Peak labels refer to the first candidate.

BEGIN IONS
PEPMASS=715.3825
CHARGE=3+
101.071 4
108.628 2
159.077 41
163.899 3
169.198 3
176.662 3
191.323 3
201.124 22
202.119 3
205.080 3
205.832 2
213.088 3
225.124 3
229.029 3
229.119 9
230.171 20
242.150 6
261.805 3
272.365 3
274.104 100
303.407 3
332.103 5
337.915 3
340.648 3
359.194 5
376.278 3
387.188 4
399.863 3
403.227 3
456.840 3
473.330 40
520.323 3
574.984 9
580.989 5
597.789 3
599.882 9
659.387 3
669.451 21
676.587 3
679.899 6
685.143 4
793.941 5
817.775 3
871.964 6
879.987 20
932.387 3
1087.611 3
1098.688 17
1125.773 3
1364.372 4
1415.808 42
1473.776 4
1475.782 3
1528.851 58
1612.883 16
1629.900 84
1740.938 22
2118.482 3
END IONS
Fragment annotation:
- immonium Q, 101.071
- b2, 159.077
- int. VT, 201.124
- int. DL, 229.119
- intact tag, 230.171
- int. LQ, 242.150
- b3, 274.104
- int. NGC[Carbamidomethyl], 332.103
- a4, 359.194
- y1, 376.278
- b4, 387.188
- y2, 473.330
- y4, 669.451
- y8, 1098.688
- y12, 1528.851
- y13-NH3, 1612.883
- y13, 1629.900
- y14-NH3, 1740.938
Interpretation: SADLQTNGC[Carbamidomethyl]VTTARPVPK[TMT6plex]
Confidence: 99%
Modified residues: carbamidomethylation on C9 and a TMT 6/10/11-plex tag on K18
Molecular formula: C87[13C]4H155N26[15N]O30S
Mass error: -0.1 ppm
Bond coverage: 9 of 17
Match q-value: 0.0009
Protein's organism: Homo sapiens
Neutral mass: 2143.126 Da

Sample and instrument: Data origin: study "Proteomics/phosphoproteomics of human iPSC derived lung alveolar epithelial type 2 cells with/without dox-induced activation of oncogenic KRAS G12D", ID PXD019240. The sample originates from Homo sapiens. Recorded for this sample: strain: iPSC line with NKX2-1 GFP and SFTPC tdTomato reporters; material: iPSC-derived alveolar epithelial type 2 cells; genotype: doxycycline-inducible KRAS G12D in AAVS1; extract: whole proteome; tmt mix: doxycycline vs vehicle. Enzyme used for proteolysis: trypsin. MS used: Q Exactive HF-X. The peak lists were processed by MaxQuant, which moves fragments of known charge to their 1+ m/z.